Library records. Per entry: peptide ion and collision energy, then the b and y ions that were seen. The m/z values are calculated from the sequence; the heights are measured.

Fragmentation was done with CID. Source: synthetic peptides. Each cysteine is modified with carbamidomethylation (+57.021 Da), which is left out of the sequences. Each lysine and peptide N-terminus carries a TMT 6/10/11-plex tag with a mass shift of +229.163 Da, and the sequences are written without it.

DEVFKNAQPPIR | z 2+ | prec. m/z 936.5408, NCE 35
[345.20,114] <b1>, [474.24,86] <b2>, [482.31,285] <y4>, [573.31,57] <b3>, [576.86,57] <y8++>, [610.37,57] <y5>, [631.86,86] <b7++>, [650.39,86] <y9++>,
[681.40,257] <y6>, [695.89,200] <b8++>, [699.92,171] <y10++>, [720.38,86] <b4>, [744.42,86] <b9++>, [764.45,999] <y11++>, [792.94,57] <b10++>, [795.45,143] <y7>,
[849.48,171] <b11++>, [1077.63,114] <b5>, [1152.71,86] <y8>, [1191.68,86] <b6>, [1262.71,86] <b7>, [1299.77,86] <y9>, [1390.77,400] <b8>, [1398.84,86] <y10>,
[1527.88,86] <y11>, [1697.96,57] <b11>

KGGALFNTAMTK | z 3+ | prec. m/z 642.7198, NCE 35
[376.28,222] <y1>, [386.76,222] <b4++>, [443.30,444] <b5++>, [477.32,444] <y2>, [516.83,555] <b6++>, [573.86,555] <b7++>, [608.36,666] <y3>, [624.38,999] <b8++>,
[659.90,777] <b9++>, [679.40,555] <y4>, [725.42,333] <b10++>, [775.94,111] <b11++>, [780.45,222] <y5>, [885.59,666] <b5>, [894.49,222] <y6>

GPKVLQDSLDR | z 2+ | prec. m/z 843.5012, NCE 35
[287.19,20] <b1>, [290.15,10] <y2>, [473.25,30] <y8++>, [490.26,689] <y4>, [541.36,30] <b6++>, [598.87,160] <b7++>, [605.29,50] <y5>, [642.39,50] <b8++>,
[698.93,40] <b9++>, [700.41,170] <y10++>, [733.35,50] <y6>, [741.50,60] <b3>, [756.45,360] <b10++>, [953.65,100] <b5>, [1081.71,50] <b6>, [1196.74,999] <b7>,
[1283.77,30] <b8>, [1396.86,30] <b9>, [1399.81,20] <y10>, [1511.88,579] <b10>

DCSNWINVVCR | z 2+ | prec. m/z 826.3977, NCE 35
[335.15,100] <y2>, [345.20,440] <b1>, [434.22,250] <y3>, [473.75,50] <y7++>, [505.23,210] <b2>, [533.29,160] <y4>, [574.29,20] <y9++>, [592.26,150] <b3>,
[647.33,490] <y5>, [654.30,20] <y10++>, [706.30,739] <b4>, [760.41,599] <y6>, [892.38,999] <b5>, [946.49,400] <y7>, [1005.47,689] <b6>, [1060.54,330] <y8>,
[1119.51,589] <b7>, [1147.57,370] <y9>, [1218.58,639] <b8>, [1307.60,759] <y10>, [1317.65,420] <b9>, [1477.68,210] <b10>

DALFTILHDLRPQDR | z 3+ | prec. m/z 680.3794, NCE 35
[345.20,50] <b1>, [392.72,480] <y6++>, [416.23,30] <b2>, [450.24,20] <y7++>, [515.26,170] <y4>, [518.77,20] <y8++>, [529.32,70] <b3>, [570.83,30] <b8++>,
[575.31,20] <y9++>, [628.35,170] <b9++>, [631.85,20] <y10++>, [671.36,40] <y5>, [755.91,20] <y12++>, [762.94,150] <b11++>, [777.43,80] <b5>, [784.44,30] <y6>,
[811.47,10] <b12++>, [847.97,100] <y14++>, [875.50,20] <b13++>, [890.52,80] <b6>, [899.47,10] <y7>, [933.01,999] <b14++>, [1003.60,100] <b7>, [1140.66,10] <b8>,
[1255.69,220] <b9>

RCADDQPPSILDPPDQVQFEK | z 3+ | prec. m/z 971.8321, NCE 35
[376.28,30] <y1>, [424.20,10] <b5++>, [488.23,20] <b6++>, [505.32,10] <y2>, [628.80,10] <b9++>, [652.39,20] <y3>, [658.86,180] <y9++>, [685.34,30] <b10++>,
[716.37,10] <y10++>, [732.37,40] <b4>, [741.88,40] <b11++>, [780.45,30] <y4>, [799.40,999] <b12++>, [829.45,10] <y12++>, [847.39,160] <b5>, [879.51,20] <y5>,
[896.45,10] <b14++>, [921.50,10] <y14++>, [953.96,50] <b15++>, [975.45,20] <b6>, [1007.57,40] <y6>, [1034.05,20] <y16++>, [1122.60,20] <y7>, [1219.65,20] <y8>,
[1269.61,10] <b20++>, [1316.70,410] <y9>, [1369.67,10] <b10>, [1431.73,20] <y10>, [1597.78,60] <b12>

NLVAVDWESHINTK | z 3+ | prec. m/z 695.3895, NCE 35
[344.21,40] <b1>, [376.28,230] <y1>, [457.30,80] <b2>, [464.77,260] <y6++>, [477.32,180] <y2>, [529.30,40] <y7++>, [556.37,130] <b3>, [591.37,999] <y3>,
[627.40,150] <b4>, [679.85,90] <y9++>, [704.45,400] <y4>, [726.47,160] <b5>, [729.38,30] <y10++>, [747.40,420] <b11++>, [764.90,50] <y11++>, [804.42,170] <b12++>,
[814.44,30] <y12++>, [841.51,709] <y5>, [854.95,30] <b13++>, [870.98,70] <y13++>, [928.54,170] <y6>, [1027.58,60] <b7>, [1057.58,20] <y7>, [1156.62,170] <b8>,
[1243.66,150] <y8>

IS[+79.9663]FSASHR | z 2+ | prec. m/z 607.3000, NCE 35
[175.12,110] <y1>, [312.18,110] <y2>, [343.25,310] <b1>, [399.21,220] <y3>, [436.18,10] <y7++>, [470.25,200] <y4>, [510.25,220] <b2>, [520.24,110] <b7++>,
[657.32,60] <b3>, [704.35,999] <y6>, [744.35,40] <b4>, [815.39,110] <b5>, [871.35,100] <y7>, [902.42,20] <b6>, [1039.48,130] <b7>

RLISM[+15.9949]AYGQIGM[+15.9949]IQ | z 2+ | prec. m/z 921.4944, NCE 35
[612.44,285] <b3>, [633.35,143] <b9++>, [689.89,285] <b10++>, [718.40,285] <b11++>, [762.38,143] <y7>, [791.92,856] <b12++>, [846.51,143] <b5>, [848.46,999] <b13++>,
[1080.61,285] <b7>, [1265.69,143] <b9>, [1378.77,285] <b10>

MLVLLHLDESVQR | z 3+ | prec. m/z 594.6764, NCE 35
[175.12,60] <y1>, [303.18,20] <y2>, [361.21,50] <b1>, [367.18,40] <y6++>, [402.25,30] <y3>, [468.80,999] <b6++>, [474.29,90] <b2>, [489.28,180] <y4>,
[492.25,629] <y8++>, [525.34,360] <b7++>, [548.79,90] <y9++>, [573.36,669] <b3>, [582.85,390] <b8++>, [605.33,40] <y10++>, [618.32,260] <y5>, [647.38,110] <b9++>,
[654.87,30] <y11++>, [686.45,420] <b4>, [690.89,130] <b10++>, [711.41,50] <y12++>, [733.35,719] <y6>, [740.43,80] <b11++>, [799.53,879] <b5>, [804.46,170] <b12++>,
[846.43,679] <y7>, [936.59,10] <b6>, [983.49,170] <y8>

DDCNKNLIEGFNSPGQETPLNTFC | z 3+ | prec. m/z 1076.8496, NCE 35
[326.12,10] <y2>, [345.20,40] <b1>, [427.16,20] <y3>, [460.22,50] <b2>, [541.21,20] <y4>, [546.28,20] <b5++>, [603.30,50] <b6++>, [659.84,100] <b7++>,
[716.39,270] <b8++>, [734.30,60] <b4>, [751.34,230] <y6>, [780.91,350] <b9++>, [809.42,80] <b10++>, [852.39,110] <y7>, [882.95,310] <b11++>, [939.97,290] <b12++>,
[981.43,100] <y8>, [983.49,999] <b13++>, [1032.02,140] <b14++>, [1060.53,60] <b15++>, [1109.49,20] <y9>, [1124.56,160] <b16++>, [1166.51,40] <y10>, [1189.08,440] <b17++>,
[1239.60,999] <b18++>, [1248.13,30] <y20++>, [1263.57,250] <y11>, [1305.15,40] <y21++>, [1344.67,340] <b20++>, [1350.60,110] <y12>, [1385.16,20] <y22++>, [1401.69,190] <b21++>,
[1452.22,160] <b22++>, [1464.64,70] <y13>, [1525.75,50] <b23++>, [1668.73,30] <y15>, [1797.77,40] <y16>